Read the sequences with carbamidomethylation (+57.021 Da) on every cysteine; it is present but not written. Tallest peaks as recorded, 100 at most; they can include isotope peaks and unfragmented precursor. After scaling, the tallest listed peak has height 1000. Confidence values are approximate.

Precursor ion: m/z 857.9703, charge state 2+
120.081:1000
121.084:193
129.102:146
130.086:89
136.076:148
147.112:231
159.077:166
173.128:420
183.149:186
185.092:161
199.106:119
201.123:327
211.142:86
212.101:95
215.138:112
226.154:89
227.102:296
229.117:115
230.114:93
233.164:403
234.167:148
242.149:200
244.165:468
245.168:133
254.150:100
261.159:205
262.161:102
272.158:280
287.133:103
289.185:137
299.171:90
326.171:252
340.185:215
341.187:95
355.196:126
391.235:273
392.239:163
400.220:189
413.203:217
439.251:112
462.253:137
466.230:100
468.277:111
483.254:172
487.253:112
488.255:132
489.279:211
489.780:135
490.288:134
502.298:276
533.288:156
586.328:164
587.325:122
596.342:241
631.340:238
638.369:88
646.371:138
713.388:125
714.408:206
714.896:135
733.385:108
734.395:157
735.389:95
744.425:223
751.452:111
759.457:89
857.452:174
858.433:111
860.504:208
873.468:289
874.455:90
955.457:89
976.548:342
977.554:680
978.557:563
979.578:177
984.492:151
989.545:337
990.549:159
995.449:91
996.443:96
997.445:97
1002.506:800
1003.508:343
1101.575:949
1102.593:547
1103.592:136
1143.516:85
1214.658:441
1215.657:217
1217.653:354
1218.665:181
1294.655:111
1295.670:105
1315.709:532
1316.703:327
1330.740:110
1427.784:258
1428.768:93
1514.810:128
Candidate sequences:
1. TGLQTLVEELENQLK (highly likely)
Modifications: none
Molecular formula: C74H127N19O27
Monoisotopic mass: 1713.9149 Da
Matched intensity: 34%
Bonds covered: 11 of 14
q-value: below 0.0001
Protein's organism: Bacillus atrophaeus
Residues the ladder does not order: T1-G2, N12-L14
Assigned peaks: 147.112 y1, 502.298 y4, 631.340 y5, 744.425 y6, 873.468 y7, 1002.506 y8, 1101.575 y9, 1214.658 y10, 1315.709 y11, 159.077 b2, 272.158 b3, 400.220 b4, 129.102 y1-H2O, 130.086 y1-NH3, 984.492 y8-H2O, 713.388 y12-H2O 2+, 254.150 b3-H2O, 483.254 b5-H2O, 596.342 b6-H2O, 244.165 a3, 299.171 internal GLQ, 245.168 a3 M+1, 1003.508 y8 M+1, 1215.657 y10 M+1, 1316.703 y11 M+1
Likely co-fragmented peptide: TVSPLDIETIIASVEK/2 at m/z 857.98, with 201.123 b2, 462.253 y4, 759.457 y7, 860.504 y8, 989.545 y9, 1217.653 y11, 1330.740 y12

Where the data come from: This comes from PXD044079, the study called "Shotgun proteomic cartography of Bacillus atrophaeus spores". The specimen is from Bacillus atrophaeus ATCC 9372. Recorded for this sample: strain: ATCC 9372; material: spores; extract: SDS-PAGE single band, trypsin digest. enzyme=trypsin. Acquired on Q Exactive HF.